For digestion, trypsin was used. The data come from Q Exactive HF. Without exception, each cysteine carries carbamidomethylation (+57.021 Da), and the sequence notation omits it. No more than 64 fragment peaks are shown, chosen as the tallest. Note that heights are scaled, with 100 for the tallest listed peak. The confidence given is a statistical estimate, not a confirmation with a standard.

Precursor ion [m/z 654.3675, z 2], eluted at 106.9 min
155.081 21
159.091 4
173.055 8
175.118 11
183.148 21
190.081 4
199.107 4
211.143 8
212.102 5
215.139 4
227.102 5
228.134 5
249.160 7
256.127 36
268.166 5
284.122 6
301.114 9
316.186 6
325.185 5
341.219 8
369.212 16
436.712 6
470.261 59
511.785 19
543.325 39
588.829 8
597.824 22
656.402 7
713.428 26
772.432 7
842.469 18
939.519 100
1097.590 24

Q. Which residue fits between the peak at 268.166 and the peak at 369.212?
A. Subtraction gives 101.046, which matches the residue mass of threonine (T) (101.048).

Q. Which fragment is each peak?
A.
| m/z | ion |
|---|---|
| 939.519 | y9 |
| 470.261 | y9 2+ |
| 543.325 | y5 |
| 256.127 | int(PGT) |
| 713.428 | y7 |
| 1097.590 | y11 |
| 597.824 | y12 2+ |
| 155.081 | int(PG) |
| 183.148 | a2 |
| 511.785 | y10-H2O 2+ |
| 842.469 | y8 |
| 369.212 | b4 |
| 175.118 | y1 |
| 341.219 | a4 |
| 211.143 | b2 |
| 656.402 | y6 |
| 284.122 | int(PEG) |
| 227.102 | int(PE) |
| 268.166 | b3 |
| 199.107 | int(TP) |

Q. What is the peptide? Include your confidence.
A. IPGTPEGLPAVTR
Certainty: 0.99